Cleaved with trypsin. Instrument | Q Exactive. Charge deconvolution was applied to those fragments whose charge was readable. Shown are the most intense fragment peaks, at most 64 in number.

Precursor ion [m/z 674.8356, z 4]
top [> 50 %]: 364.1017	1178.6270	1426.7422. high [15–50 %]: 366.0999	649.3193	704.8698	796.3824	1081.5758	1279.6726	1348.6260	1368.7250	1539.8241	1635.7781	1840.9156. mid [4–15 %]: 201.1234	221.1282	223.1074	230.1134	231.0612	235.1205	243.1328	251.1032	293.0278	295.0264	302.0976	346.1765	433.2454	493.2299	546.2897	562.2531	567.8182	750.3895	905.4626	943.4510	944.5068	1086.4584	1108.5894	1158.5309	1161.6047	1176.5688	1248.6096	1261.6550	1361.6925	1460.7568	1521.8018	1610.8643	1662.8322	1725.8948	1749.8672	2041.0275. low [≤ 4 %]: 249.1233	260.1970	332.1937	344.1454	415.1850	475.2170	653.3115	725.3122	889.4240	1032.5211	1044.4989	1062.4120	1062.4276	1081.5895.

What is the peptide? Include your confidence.
YSLEYSLDDAIFTPHNDVNNKLK - 99%

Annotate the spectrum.
260.1970 y2, 944.5068 y8, 1081.5758 y9, 1178.6270 y10, 1279.6726 y11, 1426.7422 y12, 1539.8241 y13, 1610.8643 y14, 1725.8948 y15, 1840.9156 y16, 2041.0275 y18, 251.1032 b2, 493.2299 b4, 1086.4584 b9, 1161.6047 y10-NH3, 1261.6550 y11-H2O, 704.8698 y12-H2O++, 1521.8018 y13-H2O, 346.1765 b3-H2O, 475.2170 b4-H2O, 725.3122 b6-H2O, 223.1074 a2, 201.1234 int(SL), 221.1282 int(FT-CO), 231.0612 int(DD), 235.1205 int(PH), 243.1328 int(LE), 249.1233 int(FT), 302.0976 int(DDA), 332.1937 int(AIF), 344.1454 int(LDD), 415.1850 int(LDDA), 433.2454 int(AIFT)